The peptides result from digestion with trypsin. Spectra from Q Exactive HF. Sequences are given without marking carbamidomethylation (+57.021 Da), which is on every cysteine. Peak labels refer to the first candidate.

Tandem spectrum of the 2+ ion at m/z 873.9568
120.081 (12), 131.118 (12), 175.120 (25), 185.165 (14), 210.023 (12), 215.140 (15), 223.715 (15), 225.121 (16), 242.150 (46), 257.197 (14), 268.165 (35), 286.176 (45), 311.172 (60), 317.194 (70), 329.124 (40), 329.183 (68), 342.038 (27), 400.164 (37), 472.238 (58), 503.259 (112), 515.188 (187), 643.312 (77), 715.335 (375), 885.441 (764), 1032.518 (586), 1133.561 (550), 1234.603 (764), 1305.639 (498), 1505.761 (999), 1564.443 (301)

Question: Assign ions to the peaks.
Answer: {"175.120": "y1", "317.194": "y3", "503.259": "y5", "715.335": "y7", "885.441": "y9", "1032.518": "y10", "1133.561": "y11", "1234.603": "y12", "1305.639": "y13", "1505.761": "y15", "242.150": "b2", "329.183": "b3", "225.121": "b2-17", "311.172": "b3-18", "268.165": "internal GLP", "286.176": "internal LAT", "120.081": "imm. F"}

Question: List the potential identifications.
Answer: IQSLATTFGLPDADAAR (99%)

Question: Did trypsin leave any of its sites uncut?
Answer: No missed cleavages.

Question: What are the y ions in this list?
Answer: y1, y3, y5, y7, y9, y10, y11, y12, y13 and y15.